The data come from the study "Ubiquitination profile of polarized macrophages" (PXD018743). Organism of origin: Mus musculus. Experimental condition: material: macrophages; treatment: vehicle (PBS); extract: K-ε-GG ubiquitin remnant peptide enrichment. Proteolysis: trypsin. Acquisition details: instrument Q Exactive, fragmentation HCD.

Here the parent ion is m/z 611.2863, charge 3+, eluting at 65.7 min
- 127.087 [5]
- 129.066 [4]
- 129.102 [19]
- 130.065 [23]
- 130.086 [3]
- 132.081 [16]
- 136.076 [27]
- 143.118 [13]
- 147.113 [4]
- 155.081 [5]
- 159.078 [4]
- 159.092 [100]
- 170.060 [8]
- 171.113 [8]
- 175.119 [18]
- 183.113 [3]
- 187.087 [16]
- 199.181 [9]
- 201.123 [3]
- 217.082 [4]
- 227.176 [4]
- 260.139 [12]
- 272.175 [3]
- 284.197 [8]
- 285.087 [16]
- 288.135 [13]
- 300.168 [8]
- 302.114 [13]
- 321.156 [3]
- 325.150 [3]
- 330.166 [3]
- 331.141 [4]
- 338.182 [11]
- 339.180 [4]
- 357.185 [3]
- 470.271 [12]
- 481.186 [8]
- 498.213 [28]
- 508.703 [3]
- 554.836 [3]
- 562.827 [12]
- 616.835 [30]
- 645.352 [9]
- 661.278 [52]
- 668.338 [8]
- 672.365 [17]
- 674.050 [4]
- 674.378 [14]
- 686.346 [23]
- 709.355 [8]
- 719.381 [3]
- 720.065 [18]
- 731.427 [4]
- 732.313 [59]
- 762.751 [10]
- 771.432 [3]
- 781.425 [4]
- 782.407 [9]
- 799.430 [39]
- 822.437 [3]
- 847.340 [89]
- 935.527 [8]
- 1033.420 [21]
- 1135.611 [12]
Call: K[GG]NLSELWDAYC[Carbamidomethyl]YR
Estimated probability: 99%
Mods: a diglycine remnant of ubiquitin on K1 and carbamidomethylation on C11
Calculated mass: 1830.8359 Da
Explained intensity: 62%
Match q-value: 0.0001
Organism: Mus musculus
Measured neutral mass: 1830.837 Da
Order not shown by the fragments: K1-N2, S4-E5
Peak assignments: 136.08 -> Y immonium, 159.09 -> W immonium, 175.12 -> y(1), 183.11 -> internal-LS-H2O, 201.12 -> internal-LS, 217.08 -> internal-SE, 272.18 -> internal-LW-CO, 300.17 -> internal-LW, 302.11 -> internal-WD, 321.16 -> y(2)-NH3, 330.17 -> internal-LSE, 331.14 -> y(4)^2, 338.18 -> y(2), 339.18 -> b(2)-H2O, 357.19 -> b(2), 470.27 -> b(3), 481.19 -> y(3)-NH3, 498.21 -> y(3), 508.70 -> y(7)-NH3^2, 661.28 -> y(4), 668.34 -> b(5)-H2O, 686.35 -> b(5), 732.31 -> y(5), 771.43 -> a(6), 781.43 -> b(6)-H2O, 782.41 -> b(6)-NH3, 799.43 -> b(6), 847.34 -> y(6), 1033.42 -> y(7)